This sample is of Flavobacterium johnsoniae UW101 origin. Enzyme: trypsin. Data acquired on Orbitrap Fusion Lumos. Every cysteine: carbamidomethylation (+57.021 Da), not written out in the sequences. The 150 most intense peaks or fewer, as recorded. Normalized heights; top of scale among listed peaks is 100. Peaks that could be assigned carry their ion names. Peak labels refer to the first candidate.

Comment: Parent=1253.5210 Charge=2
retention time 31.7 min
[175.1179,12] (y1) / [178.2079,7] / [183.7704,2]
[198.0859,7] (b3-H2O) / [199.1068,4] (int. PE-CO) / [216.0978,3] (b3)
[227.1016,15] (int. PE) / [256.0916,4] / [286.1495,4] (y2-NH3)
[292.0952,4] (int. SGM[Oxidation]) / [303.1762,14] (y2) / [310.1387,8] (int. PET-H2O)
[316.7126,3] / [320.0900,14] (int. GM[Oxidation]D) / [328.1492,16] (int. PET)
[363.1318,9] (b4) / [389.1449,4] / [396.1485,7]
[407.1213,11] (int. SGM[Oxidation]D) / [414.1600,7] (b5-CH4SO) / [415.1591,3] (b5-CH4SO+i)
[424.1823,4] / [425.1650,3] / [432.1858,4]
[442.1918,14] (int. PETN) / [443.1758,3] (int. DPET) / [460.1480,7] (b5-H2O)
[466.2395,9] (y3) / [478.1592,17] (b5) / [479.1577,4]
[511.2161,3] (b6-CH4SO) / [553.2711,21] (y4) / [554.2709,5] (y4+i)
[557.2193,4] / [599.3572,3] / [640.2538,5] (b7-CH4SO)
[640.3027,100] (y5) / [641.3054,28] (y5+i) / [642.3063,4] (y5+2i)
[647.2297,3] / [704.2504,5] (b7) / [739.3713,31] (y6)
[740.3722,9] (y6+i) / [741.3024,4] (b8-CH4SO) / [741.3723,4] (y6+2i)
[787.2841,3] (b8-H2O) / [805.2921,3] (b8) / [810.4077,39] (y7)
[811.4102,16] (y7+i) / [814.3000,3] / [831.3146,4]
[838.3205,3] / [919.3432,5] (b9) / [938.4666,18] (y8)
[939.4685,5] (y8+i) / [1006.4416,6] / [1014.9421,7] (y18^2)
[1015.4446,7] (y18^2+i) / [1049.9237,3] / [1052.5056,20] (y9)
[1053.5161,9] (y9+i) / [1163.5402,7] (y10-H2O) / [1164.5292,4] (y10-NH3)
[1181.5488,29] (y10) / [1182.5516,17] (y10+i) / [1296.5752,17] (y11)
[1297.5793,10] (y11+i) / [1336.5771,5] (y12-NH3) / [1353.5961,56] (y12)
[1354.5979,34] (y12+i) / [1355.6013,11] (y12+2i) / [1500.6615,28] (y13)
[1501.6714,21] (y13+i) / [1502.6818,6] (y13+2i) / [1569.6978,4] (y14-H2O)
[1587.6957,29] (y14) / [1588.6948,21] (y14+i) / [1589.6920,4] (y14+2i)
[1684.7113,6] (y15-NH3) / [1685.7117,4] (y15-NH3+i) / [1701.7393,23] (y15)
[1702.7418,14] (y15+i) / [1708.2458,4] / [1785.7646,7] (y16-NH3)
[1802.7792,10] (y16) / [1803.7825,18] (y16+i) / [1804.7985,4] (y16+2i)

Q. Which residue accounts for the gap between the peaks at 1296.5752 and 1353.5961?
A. The match is glycine (G): gap 57.0209, residue mass 57.0215.

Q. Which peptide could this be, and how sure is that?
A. ASGM[Oxidation]DPETNSFGDENQAVSSYQR
Reliability: high, 99%
Competing matches: none close